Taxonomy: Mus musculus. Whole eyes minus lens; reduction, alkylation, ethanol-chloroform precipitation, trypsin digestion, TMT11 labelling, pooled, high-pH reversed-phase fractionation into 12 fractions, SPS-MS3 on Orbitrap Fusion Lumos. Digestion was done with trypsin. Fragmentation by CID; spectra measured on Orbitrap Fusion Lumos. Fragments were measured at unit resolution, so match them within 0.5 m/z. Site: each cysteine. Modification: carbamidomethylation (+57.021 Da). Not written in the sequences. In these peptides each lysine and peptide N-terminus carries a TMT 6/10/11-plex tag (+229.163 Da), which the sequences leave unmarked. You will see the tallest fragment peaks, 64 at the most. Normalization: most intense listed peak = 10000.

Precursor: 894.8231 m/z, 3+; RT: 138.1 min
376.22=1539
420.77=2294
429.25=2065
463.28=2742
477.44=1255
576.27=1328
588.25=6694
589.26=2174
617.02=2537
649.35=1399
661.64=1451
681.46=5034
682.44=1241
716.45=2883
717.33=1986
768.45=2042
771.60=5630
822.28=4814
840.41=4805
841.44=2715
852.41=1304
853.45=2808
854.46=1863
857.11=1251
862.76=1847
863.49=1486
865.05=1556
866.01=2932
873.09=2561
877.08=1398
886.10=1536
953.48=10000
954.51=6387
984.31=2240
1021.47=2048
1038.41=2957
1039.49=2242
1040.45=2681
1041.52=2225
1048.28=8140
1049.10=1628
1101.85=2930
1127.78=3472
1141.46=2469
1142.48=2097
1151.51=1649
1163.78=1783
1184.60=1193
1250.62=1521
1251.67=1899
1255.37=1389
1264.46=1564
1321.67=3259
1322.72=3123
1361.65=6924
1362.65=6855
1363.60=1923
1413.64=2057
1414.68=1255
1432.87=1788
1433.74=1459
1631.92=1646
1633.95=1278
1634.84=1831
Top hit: QAPGQELPTVAPILNAHQPSTQR
P(correct): 99%
Molecular formula: C114[13C]4H193N34[15N]O36
Order not shown by the fragments: Q1-A2, P3-E6, P8-V10, P12-I13, N15-A16, P19-R23
Fragment annotation: b2 (429.25); y10^2 or b9^2 (576.27); y5 (588.25); y5 isotope (589.26); b11^2 (661.64); y12^2 (681.46); y6 (716.45); b6 (840.41); b6 isotope (841.44); y7 (853.45); y7 isotope (854.46); b7 (953.48); b7 isotope (954.51); b17^2 (984.31); y9-NH3 (1021.47); y9 (1038.41); y9 isotope (1039.49); b18^2 (1048.28); y21^2 (1127.78); y10 (1151.51); b10 (1250.62); b11 (1321.67); b11 isotope (1322.72); y12 (1361.65); y12 isotope (1362.65)